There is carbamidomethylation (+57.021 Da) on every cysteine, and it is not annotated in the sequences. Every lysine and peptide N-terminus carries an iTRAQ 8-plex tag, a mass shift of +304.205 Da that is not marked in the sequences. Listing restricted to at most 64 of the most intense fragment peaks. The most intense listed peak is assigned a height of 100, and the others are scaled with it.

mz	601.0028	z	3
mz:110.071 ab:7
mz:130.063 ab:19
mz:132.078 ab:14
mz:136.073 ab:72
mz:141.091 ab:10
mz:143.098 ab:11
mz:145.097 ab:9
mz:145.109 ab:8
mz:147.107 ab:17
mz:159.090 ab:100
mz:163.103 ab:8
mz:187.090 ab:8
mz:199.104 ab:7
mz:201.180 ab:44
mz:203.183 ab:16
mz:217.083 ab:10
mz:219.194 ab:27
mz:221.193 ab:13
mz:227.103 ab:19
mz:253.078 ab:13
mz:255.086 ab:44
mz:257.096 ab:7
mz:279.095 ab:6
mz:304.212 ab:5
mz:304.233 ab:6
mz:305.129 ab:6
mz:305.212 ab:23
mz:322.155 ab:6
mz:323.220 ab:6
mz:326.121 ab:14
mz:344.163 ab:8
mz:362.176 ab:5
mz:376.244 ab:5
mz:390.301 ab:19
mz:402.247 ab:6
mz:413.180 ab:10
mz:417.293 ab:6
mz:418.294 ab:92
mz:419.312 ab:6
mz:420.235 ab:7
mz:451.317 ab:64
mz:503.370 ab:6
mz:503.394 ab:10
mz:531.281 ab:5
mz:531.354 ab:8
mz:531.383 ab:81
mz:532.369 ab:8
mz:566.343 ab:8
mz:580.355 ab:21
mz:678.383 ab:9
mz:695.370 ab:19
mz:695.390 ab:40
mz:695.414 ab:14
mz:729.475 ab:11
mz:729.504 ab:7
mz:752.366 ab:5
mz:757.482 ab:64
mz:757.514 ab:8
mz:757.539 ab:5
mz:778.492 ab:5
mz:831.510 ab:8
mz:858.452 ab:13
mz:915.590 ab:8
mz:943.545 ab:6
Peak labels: 136.073 = imm. Y, 159.090 = imm. W, 227.103 = int PE, 279.095 = int YN[Deamidated], 305.212 = intact tag, 390.301 = a1, 413.180 = int PEW, 418.294 = b1, 451.317 = y1, 503.394 = a2, 531.383 = b2, 580.355 = y2, 695.390 = y3, 757.482 = b4, 858.452 = y4, 943.545 = b5
Interpretation: LLPEWYN[Deamidated]EK
Confidence: 0.99
Mods: deamidation on N7
Chemical formula: C71[13C]14H129N17[15N]2O23
Calculated mass: 1799.9919 Da
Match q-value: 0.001
Neutral mass: 1799.987 Da

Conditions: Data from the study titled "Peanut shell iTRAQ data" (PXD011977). Organism: Arachis hypogaea. Proteins were cut into peptides with trypsin. MS used: TripleTOF 5600.